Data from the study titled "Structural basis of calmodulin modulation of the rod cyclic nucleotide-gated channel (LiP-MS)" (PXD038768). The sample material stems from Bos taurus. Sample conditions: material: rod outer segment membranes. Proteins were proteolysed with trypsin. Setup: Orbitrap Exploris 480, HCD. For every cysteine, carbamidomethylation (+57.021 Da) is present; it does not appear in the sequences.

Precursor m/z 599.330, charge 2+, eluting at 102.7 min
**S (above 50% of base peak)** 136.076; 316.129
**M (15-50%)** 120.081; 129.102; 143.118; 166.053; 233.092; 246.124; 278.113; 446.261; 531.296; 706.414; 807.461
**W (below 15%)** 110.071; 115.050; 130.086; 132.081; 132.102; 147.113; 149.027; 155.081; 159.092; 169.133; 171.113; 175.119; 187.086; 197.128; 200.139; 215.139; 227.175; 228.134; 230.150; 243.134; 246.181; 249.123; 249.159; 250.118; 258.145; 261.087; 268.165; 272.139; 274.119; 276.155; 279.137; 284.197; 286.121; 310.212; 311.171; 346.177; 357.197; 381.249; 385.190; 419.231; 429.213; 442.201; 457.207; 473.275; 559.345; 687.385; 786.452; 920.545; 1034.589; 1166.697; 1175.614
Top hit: YNITFLGLEK
Match confidence: almost certain, 99%
Chemical formula: C57H88N12O16
Share of listed intensity explained: 42%
Backbone bonds with an ion: 8 of 9
Taxon: Bos taurus
Measured neutral mass: 1196.645 Da
Marked peaks:
ion	m/z
imm(F)	120.081
y1-18	129.102
y1-17	130.086
imm(Y)	136.076
y1	147.113
a2	250.118
y2-18	258.145
b2-17	261.087
y2	276.155
b2	278.113
internal LGL	284.197
internal TFLG	419.231
y4	446.261
y5	559.345
y6	706.414
y7	807.461
y8	920.545
y9	1034.589
Probable second peptide in the scan: SWETKPGLLVGVPGMVK/3 at m/z 600.00, with y2 246.181, b2 274.119, y5 531.296, y7 687.385, y8 786.452, y12 1166.697